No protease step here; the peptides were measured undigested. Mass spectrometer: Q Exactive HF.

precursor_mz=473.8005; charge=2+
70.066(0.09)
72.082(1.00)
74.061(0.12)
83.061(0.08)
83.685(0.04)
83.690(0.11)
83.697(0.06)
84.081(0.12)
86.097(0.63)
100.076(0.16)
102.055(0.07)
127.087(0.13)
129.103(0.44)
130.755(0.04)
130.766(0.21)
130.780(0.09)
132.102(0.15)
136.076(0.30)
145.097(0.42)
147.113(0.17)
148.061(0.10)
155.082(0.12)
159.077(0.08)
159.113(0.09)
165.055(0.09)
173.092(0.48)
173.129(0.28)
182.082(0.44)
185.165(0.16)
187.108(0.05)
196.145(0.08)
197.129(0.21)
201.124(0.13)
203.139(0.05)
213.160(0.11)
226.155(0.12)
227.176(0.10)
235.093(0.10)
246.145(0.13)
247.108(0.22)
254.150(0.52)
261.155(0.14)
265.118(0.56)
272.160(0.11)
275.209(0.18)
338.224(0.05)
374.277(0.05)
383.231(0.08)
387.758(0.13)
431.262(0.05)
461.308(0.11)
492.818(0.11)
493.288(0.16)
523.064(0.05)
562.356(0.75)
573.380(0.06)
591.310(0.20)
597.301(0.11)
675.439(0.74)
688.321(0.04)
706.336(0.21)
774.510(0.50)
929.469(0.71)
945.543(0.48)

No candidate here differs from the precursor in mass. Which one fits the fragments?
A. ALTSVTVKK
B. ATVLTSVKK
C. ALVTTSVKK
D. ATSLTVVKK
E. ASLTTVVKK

ATVLTSVKK, listed as B. A count of matched b and y ions gives 3 for A, 11 for B, 5 for C, 6 for D and 7 for E.

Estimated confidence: 99%
Peak identities: V immonium 72.082, T immonium 74.061, K-NH3 immonium 84.081, L/I immonium 86.097, y1-H2O 129.103, a2 145.097, y1 147.113, b2-H2O 155.082, internal SV-CO 159.113, b2 173.092, internal TV-CO 173.129, internal VL-CO 185.165, internal SV 187.108, internal TV 201.124, internal VL 213.160, b3-H2O 254.150, b3 272.160, y2 275.209, y6²⁺ 338.224, y3 374.277, y7²⁺ 387.758, y4 461.308, y5 562.356, y6 675.439, y7 774.510